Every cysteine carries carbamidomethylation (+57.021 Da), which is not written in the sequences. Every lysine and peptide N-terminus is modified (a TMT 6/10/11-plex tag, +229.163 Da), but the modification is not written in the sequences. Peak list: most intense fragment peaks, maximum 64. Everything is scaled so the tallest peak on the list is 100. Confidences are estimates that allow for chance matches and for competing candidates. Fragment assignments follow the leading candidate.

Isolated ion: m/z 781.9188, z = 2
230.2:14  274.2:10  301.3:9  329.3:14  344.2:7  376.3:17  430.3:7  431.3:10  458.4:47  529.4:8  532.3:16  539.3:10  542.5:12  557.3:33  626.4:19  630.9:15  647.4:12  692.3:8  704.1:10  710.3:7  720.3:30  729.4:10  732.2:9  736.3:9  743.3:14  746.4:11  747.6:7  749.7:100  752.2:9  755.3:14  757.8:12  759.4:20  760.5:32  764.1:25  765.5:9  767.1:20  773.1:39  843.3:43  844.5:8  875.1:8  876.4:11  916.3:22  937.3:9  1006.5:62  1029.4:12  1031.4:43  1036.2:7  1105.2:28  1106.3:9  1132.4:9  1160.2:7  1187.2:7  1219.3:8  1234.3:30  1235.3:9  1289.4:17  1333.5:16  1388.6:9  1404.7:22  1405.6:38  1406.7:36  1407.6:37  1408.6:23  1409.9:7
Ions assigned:
1006.5,y6
458.4,b2
843.3,y5
773.1,parent-H2O++
557.3,b3
1234.3,y8
720.3,b4
759.4,b5-H2O
626.4,y3
376.3,y1
329.3,b1
539.3,y2 or b3-H2O
937.3,b6
1235.3,y8 isotope
301.3,a1
529.4,a3
692.3,a4
430.3,a2
Suggested sequence: VEVYGCSYK (prob. 99%)
Explained intensity: 35% | Backbone bonds with an ion: 6 of 8 | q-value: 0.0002 | Protein match: Contactin-associated protein-like 5 (CNTNAP5, Q8WYK1) | Protein positions: 169-177 | Organism: Homo sapiens

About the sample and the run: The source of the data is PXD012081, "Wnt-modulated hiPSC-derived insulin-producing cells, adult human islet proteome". The sample under study is from Homo sapiens. Recorded for this sample: run type: fraction series; material: hiPSC-derived pancreatic endocrine cells and adult pancreatic islets (mixed in TMT pool); extract: basic pH reversed-phase peptide fraction. Proteins were subjected to digestion with trypsin. Peptides were fragmented with CID and the spectra were recorded on Orbitrap Fusion. Fragments were measured at unit resolution, so match them within 0.5 m/z.